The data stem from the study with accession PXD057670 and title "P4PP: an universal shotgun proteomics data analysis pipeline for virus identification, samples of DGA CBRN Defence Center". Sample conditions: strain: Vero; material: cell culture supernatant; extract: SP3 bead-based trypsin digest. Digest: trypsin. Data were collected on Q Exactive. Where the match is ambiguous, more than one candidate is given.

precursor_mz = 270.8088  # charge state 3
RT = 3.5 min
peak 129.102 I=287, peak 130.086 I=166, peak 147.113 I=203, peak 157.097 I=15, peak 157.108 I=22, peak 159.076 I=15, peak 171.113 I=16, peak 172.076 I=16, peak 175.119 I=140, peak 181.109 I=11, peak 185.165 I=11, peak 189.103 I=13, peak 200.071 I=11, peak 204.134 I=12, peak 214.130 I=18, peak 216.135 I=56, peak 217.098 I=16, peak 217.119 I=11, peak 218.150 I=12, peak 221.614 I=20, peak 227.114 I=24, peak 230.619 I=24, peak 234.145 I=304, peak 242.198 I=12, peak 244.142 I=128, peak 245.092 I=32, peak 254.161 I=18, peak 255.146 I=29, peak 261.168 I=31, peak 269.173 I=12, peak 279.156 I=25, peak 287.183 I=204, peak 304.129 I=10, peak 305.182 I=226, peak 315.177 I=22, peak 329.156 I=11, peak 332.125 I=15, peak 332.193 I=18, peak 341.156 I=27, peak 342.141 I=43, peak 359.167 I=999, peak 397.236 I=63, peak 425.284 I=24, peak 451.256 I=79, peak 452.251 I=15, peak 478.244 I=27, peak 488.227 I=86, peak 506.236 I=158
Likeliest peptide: RSDFASK (confidence 99%)
Molecular formula: C34H55N11O12 | Precursor mass error: +1.7 ppm | Share of listed intensity explained: 74% | Backbone bonds with an ion: 5 of 6 | Protein match: Vitamin D-binding protein (GC, Q3MHN5)
Peak annotations: {"y1-H2O": 129.102, "y1-NH3": 130.086, "y1": 147.113, "internal AS": 159.076, "y2-H2O": 216.135, "y2-NH3": 217.119, "b2-NH3": 227.114, "y2": 234.145, "b2": 244.142, "y3": 305.182, "b3-H2O": 341.156, "b3-NH3": 342.141, "b3": 359.167, "y4": 452.251, "a4": 478.244, "b4-H2O": 488.227, "b4": 506.236}